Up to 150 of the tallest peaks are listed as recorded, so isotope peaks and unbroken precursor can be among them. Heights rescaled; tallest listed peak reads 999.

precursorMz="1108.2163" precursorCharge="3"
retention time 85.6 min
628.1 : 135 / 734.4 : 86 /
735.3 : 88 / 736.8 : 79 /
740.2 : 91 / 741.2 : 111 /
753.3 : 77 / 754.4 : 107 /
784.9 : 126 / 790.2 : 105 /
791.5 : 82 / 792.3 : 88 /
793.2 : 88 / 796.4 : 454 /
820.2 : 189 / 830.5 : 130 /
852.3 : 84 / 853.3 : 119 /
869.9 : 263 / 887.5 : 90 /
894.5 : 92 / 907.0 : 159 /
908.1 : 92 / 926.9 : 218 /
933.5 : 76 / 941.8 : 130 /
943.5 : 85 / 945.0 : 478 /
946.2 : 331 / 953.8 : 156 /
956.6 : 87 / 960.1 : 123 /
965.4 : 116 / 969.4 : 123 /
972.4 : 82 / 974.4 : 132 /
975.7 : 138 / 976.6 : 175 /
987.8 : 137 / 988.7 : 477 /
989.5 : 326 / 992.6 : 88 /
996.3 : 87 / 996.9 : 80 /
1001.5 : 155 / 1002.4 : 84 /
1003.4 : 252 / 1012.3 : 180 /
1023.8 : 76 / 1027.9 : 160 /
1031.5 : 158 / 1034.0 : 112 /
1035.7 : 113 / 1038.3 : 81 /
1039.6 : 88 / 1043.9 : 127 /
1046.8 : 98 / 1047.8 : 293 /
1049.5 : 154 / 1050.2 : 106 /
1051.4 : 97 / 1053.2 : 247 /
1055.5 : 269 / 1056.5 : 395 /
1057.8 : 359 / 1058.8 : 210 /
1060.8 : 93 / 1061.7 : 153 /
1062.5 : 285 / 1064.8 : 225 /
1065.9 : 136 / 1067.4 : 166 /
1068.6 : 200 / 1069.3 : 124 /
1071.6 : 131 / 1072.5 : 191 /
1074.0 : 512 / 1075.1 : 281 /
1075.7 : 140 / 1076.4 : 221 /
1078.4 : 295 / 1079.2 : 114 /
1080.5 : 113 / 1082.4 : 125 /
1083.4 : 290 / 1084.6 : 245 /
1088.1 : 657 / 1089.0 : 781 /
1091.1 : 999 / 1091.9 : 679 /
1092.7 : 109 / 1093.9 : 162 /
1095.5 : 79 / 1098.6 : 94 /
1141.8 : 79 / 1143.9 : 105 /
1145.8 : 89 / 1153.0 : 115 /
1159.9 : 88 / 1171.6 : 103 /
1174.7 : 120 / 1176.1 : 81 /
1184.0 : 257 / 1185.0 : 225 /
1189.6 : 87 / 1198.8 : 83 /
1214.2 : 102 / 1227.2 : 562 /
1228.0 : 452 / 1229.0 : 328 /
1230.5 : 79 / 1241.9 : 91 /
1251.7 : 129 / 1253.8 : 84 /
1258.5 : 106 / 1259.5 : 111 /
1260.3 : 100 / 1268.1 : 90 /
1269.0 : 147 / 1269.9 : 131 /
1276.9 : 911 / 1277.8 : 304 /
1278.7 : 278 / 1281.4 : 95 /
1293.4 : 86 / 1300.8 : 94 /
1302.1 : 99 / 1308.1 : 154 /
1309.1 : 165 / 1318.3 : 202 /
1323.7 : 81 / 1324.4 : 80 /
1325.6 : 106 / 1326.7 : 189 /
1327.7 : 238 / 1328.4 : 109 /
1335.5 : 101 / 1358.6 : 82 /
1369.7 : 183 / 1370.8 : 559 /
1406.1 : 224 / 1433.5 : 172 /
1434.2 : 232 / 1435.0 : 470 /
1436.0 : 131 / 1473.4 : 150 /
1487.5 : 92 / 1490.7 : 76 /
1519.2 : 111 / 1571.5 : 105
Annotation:
736.8 → b15^2
753.3 → b9-18
1227.2 → y20^2
1276.9 → y21^2
1369.7 → y23^2
1490.7 → y26^2
What it could be: {"TGQGLGASVVSWNDVIVAC(+57.02)APWQHWN(+0.98)VLEK": "tentative", "TGQGLGASVVSWNDVIVAC(+57.02)APWQ(+0.98)HWNVLEK": "doubtful", "TGQGLGASVVSWN(+0.98)DVIVAC(+57.02)APWQHWNVLEK": "doubtful"}
The fragments leave the site open.

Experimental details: Digestion protease: trypsin. Fragmentation: CID. Fragment m/z values are accurate only to about 0.5.